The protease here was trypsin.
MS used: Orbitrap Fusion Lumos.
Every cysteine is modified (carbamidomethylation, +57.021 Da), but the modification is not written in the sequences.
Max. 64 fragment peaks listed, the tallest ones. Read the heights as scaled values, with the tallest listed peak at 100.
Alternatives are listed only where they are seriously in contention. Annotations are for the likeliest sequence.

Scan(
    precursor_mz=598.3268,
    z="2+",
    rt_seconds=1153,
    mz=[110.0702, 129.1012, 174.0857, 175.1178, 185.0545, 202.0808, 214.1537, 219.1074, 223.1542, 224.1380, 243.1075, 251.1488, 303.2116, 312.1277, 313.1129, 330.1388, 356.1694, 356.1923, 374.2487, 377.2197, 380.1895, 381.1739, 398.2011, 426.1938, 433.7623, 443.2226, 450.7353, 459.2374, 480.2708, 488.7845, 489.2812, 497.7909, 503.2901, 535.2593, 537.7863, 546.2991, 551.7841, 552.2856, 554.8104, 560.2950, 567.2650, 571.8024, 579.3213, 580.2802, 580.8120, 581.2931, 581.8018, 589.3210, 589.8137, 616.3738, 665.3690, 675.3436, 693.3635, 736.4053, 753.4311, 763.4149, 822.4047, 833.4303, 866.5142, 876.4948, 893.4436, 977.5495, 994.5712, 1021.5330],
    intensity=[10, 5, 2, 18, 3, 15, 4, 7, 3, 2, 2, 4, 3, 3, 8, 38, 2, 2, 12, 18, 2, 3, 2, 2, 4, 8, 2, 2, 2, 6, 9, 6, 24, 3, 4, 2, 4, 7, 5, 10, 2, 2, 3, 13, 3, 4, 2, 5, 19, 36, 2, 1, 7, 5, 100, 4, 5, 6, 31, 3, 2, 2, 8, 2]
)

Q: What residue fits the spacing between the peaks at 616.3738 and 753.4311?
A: Measured gap 137.0573 versus residue mass 137.0589: a match to histidine (H).

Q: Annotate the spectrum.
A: [(175.12, "y1"), (303.21, "y2"), (374.25, "y3"), (503.29, "y4"), (616.37, "y5"), (753.43, "y6"), (377.22, "y6²⁺"), (866.51, "y7"), (433.76, "y7²⁺"), (994.57, "y8"), (497.79, "y8²⁺"), (554.81, "y9²⁺"), (202.08, "b2"), (330.14, "b3"), (443.22, "b4"), (580.28, "b5"), (693.36, "b6"), (822.40, "b7"), (893.44, "b8"), (1021.53, "b9"), (736.41, "y6-NH3"), (977.55, "y8-NH3"), (488.78, "y8-H2O²⁺"), (489.28, "y8-NH3²⁺"), (546.30, "y9-NH3²⁺"), (185.05, "b2-NH3"), (312.13, "b3-H2O"), (313.11, "b3-NH3"), (426.19, "b4-NH3"), (174.09, "a2"), (552.29, "a5"), (665.37, "a6"), (589.32, "parent-H2O²⁺"), (589.81, "parent-NH3²⁺"), (223.15, "IH-CO internal"), (243.11, "NQ internal"), (251.15, "IH internal"), (356.19, "NQI internal"), (380.19, "HIE internal"), (110.07, "immonium H")]

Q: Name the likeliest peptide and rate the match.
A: {"SNQIHIEAKR": "99%"}